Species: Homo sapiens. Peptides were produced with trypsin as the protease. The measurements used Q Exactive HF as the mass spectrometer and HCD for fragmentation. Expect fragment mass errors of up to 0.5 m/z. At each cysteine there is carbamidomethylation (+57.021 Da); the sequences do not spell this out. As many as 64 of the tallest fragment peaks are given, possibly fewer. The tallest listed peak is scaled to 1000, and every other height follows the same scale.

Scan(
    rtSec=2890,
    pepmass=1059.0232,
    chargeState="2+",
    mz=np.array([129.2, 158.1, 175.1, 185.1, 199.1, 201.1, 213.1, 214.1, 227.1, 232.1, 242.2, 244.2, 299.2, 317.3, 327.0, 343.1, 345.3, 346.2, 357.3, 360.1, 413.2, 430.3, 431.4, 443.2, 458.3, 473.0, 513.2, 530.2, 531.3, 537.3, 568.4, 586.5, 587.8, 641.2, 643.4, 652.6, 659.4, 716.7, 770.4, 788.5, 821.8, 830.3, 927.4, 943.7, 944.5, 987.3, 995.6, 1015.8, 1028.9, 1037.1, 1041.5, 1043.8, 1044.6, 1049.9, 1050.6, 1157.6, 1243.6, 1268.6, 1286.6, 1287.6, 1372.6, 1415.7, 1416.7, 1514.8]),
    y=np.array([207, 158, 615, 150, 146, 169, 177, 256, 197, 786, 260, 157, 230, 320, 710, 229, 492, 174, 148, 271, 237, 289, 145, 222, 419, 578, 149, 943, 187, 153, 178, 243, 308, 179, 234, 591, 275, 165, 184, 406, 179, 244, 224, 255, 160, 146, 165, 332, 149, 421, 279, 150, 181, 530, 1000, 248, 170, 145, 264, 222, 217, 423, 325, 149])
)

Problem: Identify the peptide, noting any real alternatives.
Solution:
#1 SGSLLQVEETEREEGLGAGR: 99%

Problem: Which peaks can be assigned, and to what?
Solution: 158.1 -> y1-NH3, 175.1 -> y1, 214.1 -> b3-H2O, 232.1 -> y2 or b3, 343.1 -> y4-NH3, 345.3 -> b4, 360.1 -> y4, 430.3 -> a5, 458.3 -> b5, 513.2 -> y6-NH3, 530.2 -> y6, 531.3 -> y6 iso1, 537.3 -> y10^2, 568.4 -> b6-H2O, 586.5 -> b6, 587.8 -> y11^2, 652.6 -> y12^2, 659.4 -> y7, 716.7 -> y13^2, 770.4 -> y8-H2O, 788.5 -> y8, 927.4 -> y9-NH3, 943.7 -> y17^2 or b18^2, 944.5 -> y9, 987.3 -> y18^2, 1015.8 -> y19^2, 1044.6 -> b10, 1049.9 -> p-H2O^2, 1157.6 -> y11-NH3, 1286.6 -> y12-NH3, 1287.6 -> y12-NH3 iso1, 1415.7 -> y13-NH3, 1416.7 -> y13-NH3 iso1, 1514.8 -> y14-NH3